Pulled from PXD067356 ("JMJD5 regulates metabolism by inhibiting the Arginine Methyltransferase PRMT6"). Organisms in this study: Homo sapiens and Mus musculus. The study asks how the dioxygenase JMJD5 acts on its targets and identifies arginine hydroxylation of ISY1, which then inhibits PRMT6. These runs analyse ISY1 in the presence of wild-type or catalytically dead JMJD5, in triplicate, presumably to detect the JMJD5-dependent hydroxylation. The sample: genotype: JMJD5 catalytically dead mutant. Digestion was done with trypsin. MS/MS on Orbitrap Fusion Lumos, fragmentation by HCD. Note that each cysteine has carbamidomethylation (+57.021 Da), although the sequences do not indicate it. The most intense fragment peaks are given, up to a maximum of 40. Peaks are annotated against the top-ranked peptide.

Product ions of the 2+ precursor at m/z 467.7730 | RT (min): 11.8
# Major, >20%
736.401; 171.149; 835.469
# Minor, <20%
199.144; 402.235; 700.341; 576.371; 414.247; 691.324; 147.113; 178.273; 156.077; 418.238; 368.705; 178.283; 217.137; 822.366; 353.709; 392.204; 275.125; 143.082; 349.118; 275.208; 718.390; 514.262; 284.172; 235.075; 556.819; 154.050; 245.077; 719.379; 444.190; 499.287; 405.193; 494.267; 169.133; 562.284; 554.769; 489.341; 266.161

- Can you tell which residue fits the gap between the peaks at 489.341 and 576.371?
  The gap comes to 87.030. The residue that fits is serine (S), residue mass 87.032.

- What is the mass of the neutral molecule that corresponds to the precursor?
  Taking the proton mass 1.00728 off the m/z and then multiplying by 2 gives 933.531 Da.

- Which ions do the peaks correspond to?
  736.401: y6
171.149: a2
835.469: y7
199.144: b2
576.371: y5
147.113: y1
418.238: y7 2+
368.705: y6 2+
349.118: internal CST
275.208: y2
718.390: y6-H2O
719.379: y6-NH3
489.341: y4

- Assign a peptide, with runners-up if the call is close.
  1. VVCSTLKK [0.99]

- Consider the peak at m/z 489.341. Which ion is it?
  mz=489.341; ion=y4; description=the last 4 residues (TLKK), charge 1+

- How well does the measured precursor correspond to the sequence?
  -0.3 ppm, based on a calculated m/z of 467.7731.

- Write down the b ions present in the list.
  b2.

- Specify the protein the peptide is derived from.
  F-box only protein 5 (FBXO5, Q9UKT4, Homo sapiens), residues 200 to 207 (other genes whose proteins hold it: 1).